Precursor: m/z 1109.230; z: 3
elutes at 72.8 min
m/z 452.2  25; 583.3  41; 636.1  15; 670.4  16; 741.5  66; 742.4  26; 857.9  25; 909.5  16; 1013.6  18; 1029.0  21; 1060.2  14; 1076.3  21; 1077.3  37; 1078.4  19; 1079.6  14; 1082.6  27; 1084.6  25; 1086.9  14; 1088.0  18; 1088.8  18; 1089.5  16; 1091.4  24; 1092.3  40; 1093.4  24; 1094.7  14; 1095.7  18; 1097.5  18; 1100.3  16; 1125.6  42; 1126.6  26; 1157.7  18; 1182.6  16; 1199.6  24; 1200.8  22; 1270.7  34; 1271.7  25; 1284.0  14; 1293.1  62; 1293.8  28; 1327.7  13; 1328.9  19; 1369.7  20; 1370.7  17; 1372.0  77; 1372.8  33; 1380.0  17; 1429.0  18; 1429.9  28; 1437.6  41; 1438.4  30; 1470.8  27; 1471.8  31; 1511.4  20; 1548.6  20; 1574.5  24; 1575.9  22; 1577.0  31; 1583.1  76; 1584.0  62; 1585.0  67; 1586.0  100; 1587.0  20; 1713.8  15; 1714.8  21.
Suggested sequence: [TMTpro]-YDSAPATDGSGTALGWTVAW[Oxidation]K[TMTpro]NNYR
Estimated confidence: 65%
Precursor neutral mass: 3324.668 Da
Peak identities: 1372.0 y23++ or b21-H2O++, 741.5 b4, 1293.1 y21++, 1125.6 b8, 1437.6 b22++, 583.3 b2, 1471.8 y9, 1429.9 y24++, 1126.6 b8 isotope, 742.4 b4 isotope, 452.2 y3, 1714.8 y11, 1029.0 y15++, 1328.9 y22++, 1429.0 b22-H2O++, 909.5 b6, 670.4 b3, 1182.6 b9

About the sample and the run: The origin of the sample is Homo sapiens. Sample conditions: strain: HEK293T; material: cultured cells; extract: AHA-labelled newly synthesized proteins, streptavidin enrichment. The digesting enzyme was trypsin. Fragmentation by CID; spectra measured on Orbitrap Fusion Lumos. Fragment masses are of low resolution, good to about 0.5 m/z.